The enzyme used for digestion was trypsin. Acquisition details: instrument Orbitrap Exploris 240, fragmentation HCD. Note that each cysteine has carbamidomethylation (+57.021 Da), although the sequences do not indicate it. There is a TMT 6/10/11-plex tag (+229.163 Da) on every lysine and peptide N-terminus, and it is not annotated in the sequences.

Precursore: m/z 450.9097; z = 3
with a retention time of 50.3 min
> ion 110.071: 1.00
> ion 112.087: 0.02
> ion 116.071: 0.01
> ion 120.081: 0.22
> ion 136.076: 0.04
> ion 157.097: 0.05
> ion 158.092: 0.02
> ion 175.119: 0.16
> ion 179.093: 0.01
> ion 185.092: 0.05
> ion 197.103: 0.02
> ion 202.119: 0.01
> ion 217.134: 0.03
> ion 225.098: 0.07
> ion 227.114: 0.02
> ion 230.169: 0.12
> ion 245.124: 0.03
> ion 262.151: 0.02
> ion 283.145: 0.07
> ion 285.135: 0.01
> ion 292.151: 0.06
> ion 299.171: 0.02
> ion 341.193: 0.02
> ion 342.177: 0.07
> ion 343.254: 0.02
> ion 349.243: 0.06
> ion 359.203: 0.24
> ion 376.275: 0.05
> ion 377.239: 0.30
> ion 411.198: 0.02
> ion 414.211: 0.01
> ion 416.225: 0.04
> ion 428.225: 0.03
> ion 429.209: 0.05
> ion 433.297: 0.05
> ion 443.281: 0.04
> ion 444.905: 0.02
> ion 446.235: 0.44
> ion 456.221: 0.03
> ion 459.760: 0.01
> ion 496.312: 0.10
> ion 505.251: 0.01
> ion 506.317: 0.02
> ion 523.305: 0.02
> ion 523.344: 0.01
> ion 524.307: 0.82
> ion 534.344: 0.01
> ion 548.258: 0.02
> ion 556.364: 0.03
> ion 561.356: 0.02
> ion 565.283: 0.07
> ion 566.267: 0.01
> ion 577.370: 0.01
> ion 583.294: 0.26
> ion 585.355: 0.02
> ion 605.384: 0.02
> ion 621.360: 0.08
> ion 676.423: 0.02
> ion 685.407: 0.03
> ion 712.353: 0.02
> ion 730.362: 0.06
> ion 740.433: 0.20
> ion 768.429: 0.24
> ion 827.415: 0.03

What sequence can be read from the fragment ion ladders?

The precursor appears at m/z 450.9097 with charge 3+; its neutral mass is 1349.707 Da.

y ladder from the C-terminus, baseline water + proton = 19.018:
y1 175.119: +156.101 = R
y2 262.151: +87.032 = S
y3 359.203: +97.052 = P
y4 446.235: +87.032 = S
y5 583.294: +137.059 = H
y6 730.362: +147.068 = F
y7 827.415: +97.053 = P
Remaining mass between the last y ion and MH+: 523.30 = a mass that would fit F + F, after taking off the terminal +229.16

The b series goes from the N-terminus, and its starting value is a proton (1.007):
b1 377.239: +376.232 = F with the terminal +229.16
b2 524.307: +147.068 = F
b3 621.360: +97.053 = P
b4 768.429: +147.069 = F

The spectrum matches FFPFHSPSR, whose calculated mass is 1349.708 Da.

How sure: 99%
What each peak is:
175.12,y1
262.15,y2
359.20,y3
446.24,y4
583.29,y5
292.15,y5(2+)
730.36,y6
827.42,y7
414.21,y7(2+)
377.24,b1
524.31,b2
621.36,b3
768.43,b4
158.09,y1-NH3
245.12,y2-NH3
341.19,y3-H2O
342.18,y3-NH3
428.23,y4-H2O
429.21,y4-NH3
565.28,y5-H2O
566.27,y5-NH3
283.15,y5-H2O(2+)
712.35,y6-H2O
349.24,a1
496.31,a2
740.43,a4
444.91,precursor-H2O(3+)
157.10,internal SP-CO
185.09,internal SP
197.10,internal HS-CO
225.10,internal HS
285.14,internal FH
110.07,immonium H
112.09,immonium R-NH3
120.08,immonium F
230.17,whole tag